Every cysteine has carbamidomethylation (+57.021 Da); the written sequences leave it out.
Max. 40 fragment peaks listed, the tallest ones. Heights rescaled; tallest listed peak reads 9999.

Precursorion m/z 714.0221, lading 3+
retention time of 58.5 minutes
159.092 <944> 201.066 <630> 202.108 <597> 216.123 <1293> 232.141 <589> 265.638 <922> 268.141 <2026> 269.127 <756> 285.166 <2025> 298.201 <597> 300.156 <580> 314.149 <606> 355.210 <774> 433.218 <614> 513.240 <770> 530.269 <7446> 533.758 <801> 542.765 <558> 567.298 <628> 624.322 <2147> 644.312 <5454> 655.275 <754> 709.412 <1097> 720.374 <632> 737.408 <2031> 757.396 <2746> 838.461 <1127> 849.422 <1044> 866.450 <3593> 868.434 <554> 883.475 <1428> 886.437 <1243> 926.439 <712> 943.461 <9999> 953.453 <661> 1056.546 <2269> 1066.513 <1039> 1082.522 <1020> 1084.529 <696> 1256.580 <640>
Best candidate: QRPGQGLEW[Dioxidation]IGEINPSNGR (90%)
Chemical formula: C90H142N30O31
Calculated monoisotopic mass: 2139.0457 Da
Matched intensity: 84%
Bonds covered: 13 of 18
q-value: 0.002
Neutral mass: 2139.044 Da
Peak labels:
159.092 <944>(W immonium) 201.066 <630>(?) 202.108 <597>(?) 216.123 <1293>(?) 232.141 <589>(y2) 265.638 <922>(y5++) 268.141 <2026>(b2-NH3) 269.127 <756>(?) 285.166 <2025>(b2) 298.201 <597>(?) 300.156 <580>(GLE internal) 314.149 <606>(y6-NH3++) 355.210 <774>(?) 433.218 <614>(y4) 513.240 <770>(y5-NH3) 530.269 <7446>(y5) 533.758 <801>(b9-H2O++) 542.765 <558>(b9++) 567.298 <628>(b5) 624.322 <2147>(b6) 644.312 <5454>(y6) 655.275 <754>(?) 709.412 <1097>(a7) 720.374 <632>(b7-NH3) 737.408 <2031>(b7) 757.396 <2746>(y7) 838.461 <1127>(?) 849.422 <1044>(b8-NH3) 866.450 <3593>(b8) 868.434 <554>(y8-H2O) 883.475 <1428>(?) 886.437 <1243>(y8) 926.439 <712>(y9-NH3) 943.461 <9999>(y9) 953.453 <661>(?) 1056.546 <2269>(y10) 1066.513 <1039>(b9-H2O) 1082.522 <1020>(?) 1084.529 <696>(b9) 1256.580 <640>(?)

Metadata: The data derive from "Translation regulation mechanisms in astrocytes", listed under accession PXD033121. Taxon: Mus musculus. The digestion used trypsin. The instrument was Q Exactive HF, and the fragmentation method was HCD.